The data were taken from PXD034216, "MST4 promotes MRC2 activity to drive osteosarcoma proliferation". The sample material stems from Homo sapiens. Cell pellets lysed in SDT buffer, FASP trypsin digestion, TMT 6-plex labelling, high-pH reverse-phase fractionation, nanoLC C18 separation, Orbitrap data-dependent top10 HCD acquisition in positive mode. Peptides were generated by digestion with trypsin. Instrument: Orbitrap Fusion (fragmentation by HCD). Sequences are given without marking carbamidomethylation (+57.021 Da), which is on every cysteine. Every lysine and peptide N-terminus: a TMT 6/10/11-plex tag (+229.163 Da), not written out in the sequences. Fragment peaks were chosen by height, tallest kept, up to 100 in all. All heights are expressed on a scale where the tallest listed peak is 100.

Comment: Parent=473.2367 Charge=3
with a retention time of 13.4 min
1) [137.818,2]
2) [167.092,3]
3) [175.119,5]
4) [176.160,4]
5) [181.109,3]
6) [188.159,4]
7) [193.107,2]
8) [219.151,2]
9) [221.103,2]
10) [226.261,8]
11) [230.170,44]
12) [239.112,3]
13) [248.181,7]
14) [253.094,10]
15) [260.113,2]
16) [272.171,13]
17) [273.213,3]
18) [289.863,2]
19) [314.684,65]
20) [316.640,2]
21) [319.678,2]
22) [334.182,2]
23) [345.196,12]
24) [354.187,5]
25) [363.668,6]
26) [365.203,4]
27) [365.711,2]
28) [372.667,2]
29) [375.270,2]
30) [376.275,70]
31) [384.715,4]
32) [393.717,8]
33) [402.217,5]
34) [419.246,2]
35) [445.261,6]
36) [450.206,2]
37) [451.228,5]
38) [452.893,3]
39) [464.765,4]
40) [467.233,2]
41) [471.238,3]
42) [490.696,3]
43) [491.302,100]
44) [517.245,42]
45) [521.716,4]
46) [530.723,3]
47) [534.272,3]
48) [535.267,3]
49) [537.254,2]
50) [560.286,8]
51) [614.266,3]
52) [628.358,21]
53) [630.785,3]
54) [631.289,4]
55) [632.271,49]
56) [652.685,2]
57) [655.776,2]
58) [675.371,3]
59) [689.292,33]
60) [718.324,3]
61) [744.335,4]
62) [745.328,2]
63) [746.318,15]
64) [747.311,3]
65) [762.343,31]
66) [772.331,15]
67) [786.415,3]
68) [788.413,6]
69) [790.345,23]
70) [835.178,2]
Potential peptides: {"N(+0.98)GDDGTHDK": "99%"}
Share of listed intensity explained: 76%; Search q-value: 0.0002; Measured neutral mass: 1416.688 Da; Order not shown by the fragments: none
Peak labels:
- internal TH-18, 221.103
- cleaved tag, 230.170
- internal TH, 239.112
- internal HD, 253.094
- y3^2, 314.684
- b1, 345.196
- y4^2, 365.203
- y1, 376.275
- y5-18^2, 384.715
- y5^2, 393.717
- b2, 402.217
- y6^2, 451.228
- p-18^3, 467.233
- y2, 491.302
- b3, 517.245
- b8^2, 521.716
- y8^2, 537.254
- b4-18, 614.266
- y3, 628.358
- b4, 632.271
- b5, 689.292
- a6, 762.343
- b6-18, 772.331
- b6, 790.345